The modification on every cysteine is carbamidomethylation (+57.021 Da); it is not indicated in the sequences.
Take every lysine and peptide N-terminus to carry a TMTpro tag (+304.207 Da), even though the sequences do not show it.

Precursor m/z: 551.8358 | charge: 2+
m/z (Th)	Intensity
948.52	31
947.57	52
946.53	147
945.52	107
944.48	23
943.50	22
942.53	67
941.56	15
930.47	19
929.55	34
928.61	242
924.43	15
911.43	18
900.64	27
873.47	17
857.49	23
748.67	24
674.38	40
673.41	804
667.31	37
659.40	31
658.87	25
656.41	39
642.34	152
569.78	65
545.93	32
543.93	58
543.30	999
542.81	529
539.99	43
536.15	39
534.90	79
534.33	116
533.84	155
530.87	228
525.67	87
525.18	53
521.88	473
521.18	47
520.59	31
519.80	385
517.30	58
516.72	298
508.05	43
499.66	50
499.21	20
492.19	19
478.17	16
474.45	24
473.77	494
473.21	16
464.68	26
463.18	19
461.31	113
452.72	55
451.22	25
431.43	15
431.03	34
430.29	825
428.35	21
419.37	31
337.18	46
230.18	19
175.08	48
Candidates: {"RPDIAAR": "70%", "RPDLAAR": "15%"}
Leucine and isoleucine cannot be told apart here.
Precursor neutral mass: 1101.657 Da
Marked peaks, taking the likeliest candidate: y_1+ (175.08), y_4+ (430.29), b_1+ (461.31), precursor-H2O++ (543.30), y_6+ (642.34), b_3-NH3+ (656.41), b_3+ (673.41), b_3+ 13C (674.38), b_5+ (857.49), b_6+ (928.61), b_6+ 13C (929.55)

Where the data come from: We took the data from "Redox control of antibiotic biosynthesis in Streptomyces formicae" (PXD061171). Sample origin: Streptomyces formicae. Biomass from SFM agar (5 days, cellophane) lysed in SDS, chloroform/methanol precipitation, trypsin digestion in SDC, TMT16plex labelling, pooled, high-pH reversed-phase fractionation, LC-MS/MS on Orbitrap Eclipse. Conditions of this sample: material: whole-cell biomass; medium: SFM agar; time: 5 days growth. Enzymatic digestion was performed using trypsin. Tandem mass spectra were obtained on Orbitrap Eclipse by means of CID fragmentation. Fragments were measured at unit resolution, so match them within 0.5 m/z.